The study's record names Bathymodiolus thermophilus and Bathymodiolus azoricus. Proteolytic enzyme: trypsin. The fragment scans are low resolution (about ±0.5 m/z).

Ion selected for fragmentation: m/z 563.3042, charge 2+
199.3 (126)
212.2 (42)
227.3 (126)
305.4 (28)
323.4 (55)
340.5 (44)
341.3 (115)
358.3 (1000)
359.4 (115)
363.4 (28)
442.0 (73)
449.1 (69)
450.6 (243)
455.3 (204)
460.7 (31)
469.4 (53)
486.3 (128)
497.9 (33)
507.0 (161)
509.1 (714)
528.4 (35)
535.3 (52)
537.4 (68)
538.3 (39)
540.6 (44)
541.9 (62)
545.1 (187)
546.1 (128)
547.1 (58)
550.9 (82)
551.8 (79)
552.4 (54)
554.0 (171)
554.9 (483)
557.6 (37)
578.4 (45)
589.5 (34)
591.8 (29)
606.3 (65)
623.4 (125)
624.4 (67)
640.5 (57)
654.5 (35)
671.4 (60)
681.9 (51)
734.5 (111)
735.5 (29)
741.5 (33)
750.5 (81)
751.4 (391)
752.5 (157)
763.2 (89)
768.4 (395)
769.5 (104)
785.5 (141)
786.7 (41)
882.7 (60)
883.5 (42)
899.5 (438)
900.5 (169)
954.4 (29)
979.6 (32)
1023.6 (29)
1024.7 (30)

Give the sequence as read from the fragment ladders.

The neutral mass of the precursor (m/z 563.3042, 2+) is 1124.594 Da.

With water plus a proton (19.018) as the starting point, the y ladder from the C-terminus reads:
y? 358.3: +339.3 = an unread stretch
y? 486.3: +128.0 = K/Q
y? 671.4: +185.1 = maybe A + N, or G + K/Q; order not shown
y? 785.5: +114.1 = N
y? 899.5: +114.0 = N
Difference between MH+ and the last y ion: 226.1 = maybe E + P, or L/I + L/I; order not shown

Series: b; read from: N-terminus; start: a proton (1.007):
b2 227.3: +226.3 = maybe E + P, or L/I + L/I; order not shown
b3 341.3: +114.0 = N
b4 455.3: +114.0 = N
b6 640.5: +185.2 = maybe A + N, or G + K/Q; order not shown
b7 768.4: +127.9 = K/Q
b9 979.6: +211.2 = maybe N + P; order not shown
Going from the last b ion to the whole peptide (MH+ minus water): 128.0 = K/Q

The steps fix [gap 226.3]NN[gap 185.2](K/Q)[gap 211.2](K/Q), where a mass stands for residues that they leave open.

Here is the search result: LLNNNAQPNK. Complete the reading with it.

- LL: calculated 226.168, observed 226.3
- NA: calculated 185.080, observed 185.2
- PN: calculated 211.096, observed 211.2
Total: 1124.594 Da calculated, 1124.594 Da from the precursor.

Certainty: 0.99
Peak labels: 358.3 (y3), 486.3 (y4), 671.4 (y6), 785.5 (y7), 899.5 (y8), 450.6 (y8++), 507.0 (y9++), 227.3 (b2), 341.3 (b3), 455.3 (b4), 640.5 (b6), 768.4 (b7), 979.6 (b9), 469.4 (y4-NH3), 323.4 (b3-H2O), 552.4 (b5-NH3), 623.4 (b6-NH3), 750.5 (b7-H2O), 751.4 (b7-NH3), 199.3 (a2), 359.4 (y3 isotope), 624.4 (b6-NH3 isotope), 752.5 (b7-NH3 isotope), 769.5 (b7 isotope), 786.7 (y7 isotope), 900.5 (y8 isotope)